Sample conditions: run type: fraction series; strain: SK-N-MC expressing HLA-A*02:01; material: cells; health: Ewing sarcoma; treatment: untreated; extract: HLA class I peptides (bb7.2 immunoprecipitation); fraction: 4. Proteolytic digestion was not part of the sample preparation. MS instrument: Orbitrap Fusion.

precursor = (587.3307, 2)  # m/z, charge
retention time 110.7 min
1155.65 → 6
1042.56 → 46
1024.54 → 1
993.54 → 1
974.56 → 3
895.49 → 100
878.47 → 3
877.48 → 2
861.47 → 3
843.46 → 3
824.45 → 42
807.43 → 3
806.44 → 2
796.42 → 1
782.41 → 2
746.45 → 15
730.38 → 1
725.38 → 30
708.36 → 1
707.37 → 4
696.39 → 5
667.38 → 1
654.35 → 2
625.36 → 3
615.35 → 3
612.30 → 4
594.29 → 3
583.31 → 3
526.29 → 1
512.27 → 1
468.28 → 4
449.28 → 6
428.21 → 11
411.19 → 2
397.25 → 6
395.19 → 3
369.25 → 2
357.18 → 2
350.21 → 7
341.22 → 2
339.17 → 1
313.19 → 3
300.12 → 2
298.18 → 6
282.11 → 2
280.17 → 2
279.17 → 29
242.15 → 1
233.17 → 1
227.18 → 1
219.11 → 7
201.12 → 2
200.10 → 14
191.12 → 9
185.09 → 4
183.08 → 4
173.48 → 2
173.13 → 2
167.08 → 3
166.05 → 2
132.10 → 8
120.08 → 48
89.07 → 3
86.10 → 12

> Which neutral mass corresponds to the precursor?
In daltons, 1172.647, from (m/z − 1.00728) × 2.

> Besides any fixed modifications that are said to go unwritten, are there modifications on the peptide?
Modifications to report: none.

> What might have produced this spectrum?
* AQLDPSLVAFL [99%]

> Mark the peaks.
y1 (132.10) | y2 (279.17) | y3 (350.21) | y4 (449.28) | y7 (746.45) | y8 (861.47) | y9 (974.56) | b2 (200.10) | b3 (313.19) | b4 (428.21) | b6 (612.30) | b7 (725.38) | b8 (824.45) | b9 (895.49) | b10 (1042.56) | y8-H2O (843.46) | b2-NH3 (183.08) | b4-NH3 (411.19) | b6-H2O (594.29) | b7-H2O (707.37) | b7-NH3 (708.36) | b8-H2O (806.44) | b8-NH3 (807.43) | b9-H2O (877.48) | b9-NH3 (878.47) | b10-H2O (1024.54) | internal PS-H2O (167.08) | internal SL-CO (173.13) | internal PS (185.09) | internal AF-CO (191.12) | internal SL (201.12) | internal AF (219.11) | internal QL (242.15) | internal PSL-H2O (280.17) | internal DPS-H2O (282.11) | internal PSL (298.18) | internal DPS (300.12) | internal QLD (357.18) | internal PSLV (397.25) | internal PSLVA (468.28) | internal PSLVAF (615.35) | imm(L/I) (86.10) | imm(F) (120.08)

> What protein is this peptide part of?
RNA polymerase II-associated protein 1 (RPAP1, Q9BWH6), residues 252 to 262.

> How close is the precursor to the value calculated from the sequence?
We calculate m/z 587.3293, so the error is +2.3 ppm.

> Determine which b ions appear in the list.
b2, b3, b4, b6, b7, b8, b9 and b10.

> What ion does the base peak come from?
The peak at m/z 895.49 belongs to b9, i.e. the first 9 residues (AQLDPSLVA), charge 1+.